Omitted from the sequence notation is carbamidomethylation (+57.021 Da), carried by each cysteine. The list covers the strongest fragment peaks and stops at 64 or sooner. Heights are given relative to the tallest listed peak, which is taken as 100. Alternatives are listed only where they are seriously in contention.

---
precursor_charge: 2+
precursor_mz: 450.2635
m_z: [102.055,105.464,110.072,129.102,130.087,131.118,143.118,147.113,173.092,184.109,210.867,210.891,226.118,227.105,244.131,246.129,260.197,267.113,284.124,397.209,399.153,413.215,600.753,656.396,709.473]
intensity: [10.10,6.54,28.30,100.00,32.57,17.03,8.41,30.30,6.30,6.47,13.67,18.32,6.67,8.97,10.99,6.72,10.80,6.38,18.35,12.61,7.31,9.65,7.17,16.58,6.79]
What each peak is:
y1-H2O 129.102
y1-NH3 130.087
y1 147.113
b2-H2O 226.118
b2-NH3 227.105
b2 244.131
y2 260.197
internal-PDA 284.124
internal-PDAI 397.209
internal-DPDA 399.153
y6 656.396
Proposed peptide: KDPDAILK [90%]
Elemental formula: C40H70N10O13
Error: +0.1 ppm
Explained intensity: 63%
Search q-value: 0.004
Neutral mass: 898.512 Da
Residues the ladder does not order: K1-D2, P3-I6

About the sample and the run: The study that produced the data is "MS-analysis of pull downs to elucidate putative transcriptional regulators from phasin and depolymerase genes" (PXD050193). Sampled organism(s): Cupriavidus necator H16. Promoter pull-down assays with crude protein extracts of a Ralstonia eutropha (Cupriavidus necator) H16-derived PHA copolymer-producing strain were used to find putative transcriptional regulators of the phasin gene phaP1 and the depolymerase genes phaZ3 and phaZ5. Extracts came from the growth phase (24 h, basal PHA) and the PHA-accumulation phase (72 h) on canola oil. Protein digestion was performed with trypsin. Run on Q Exactive HF. The software merged each recognised isotope cluster into one peak at charge 1.